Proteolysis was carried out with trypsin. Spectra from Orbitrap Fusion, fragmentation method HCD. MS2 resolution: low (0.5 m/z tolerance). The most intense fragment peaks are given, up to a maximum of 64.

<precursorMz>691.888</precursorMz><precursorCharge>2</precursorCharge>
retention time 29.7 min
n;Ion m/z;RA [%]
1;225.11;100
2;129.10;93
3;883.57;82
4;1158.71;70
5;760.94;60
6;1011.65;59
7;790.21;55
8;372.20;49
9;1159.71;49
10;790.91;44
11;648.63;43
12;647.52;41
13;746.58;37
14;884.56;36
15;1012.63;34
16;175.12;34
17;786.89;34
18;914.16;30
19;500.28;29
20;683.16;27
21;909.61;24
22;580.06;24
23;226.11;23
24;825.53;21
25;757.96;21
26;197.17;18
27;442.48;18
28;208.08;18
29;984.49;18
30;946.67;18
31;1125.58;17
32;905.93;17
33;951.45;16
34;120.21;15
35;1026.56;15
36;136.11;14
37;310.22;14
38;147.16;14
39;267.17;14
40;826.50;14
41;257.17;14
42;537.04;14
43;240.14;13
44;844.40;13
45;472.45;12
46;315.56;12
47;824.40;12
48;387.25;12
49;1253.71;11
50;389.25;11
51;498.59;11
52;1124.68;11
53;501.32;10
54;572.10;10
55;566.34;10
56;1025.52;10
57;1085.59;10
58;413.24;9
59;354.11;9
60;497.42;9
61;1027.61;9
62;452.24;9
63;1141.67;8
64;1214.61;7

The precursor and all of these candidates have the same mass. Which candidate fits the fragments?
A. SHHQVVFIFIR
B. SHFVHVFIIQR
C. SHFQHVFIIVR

C

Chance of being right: 99%
Peak annotations:
175.12	y1 +R
387.25	y3 +IV
647.52	y5 +FI
746.58	y6 +V
883.57	y7 +H
1011.65	y8 +Q
1158.71	y9 +F
580.06	y9^2
648.63	y10^2 +H
225.11	b2 +SH
372.20	b3 +F
500.28	b4 +Q
257.17	y2-NH3
1141.67	y9-NH3
354.11	b3-H2O
197.17	a2
442.48	y7^2 or b7^2
683.16	prec-H2O^2
120.21	immonium F
501.32	b4 isotope
884.56	y7 isotope
1012.63	y8 isotope
1159.71	y9 isotope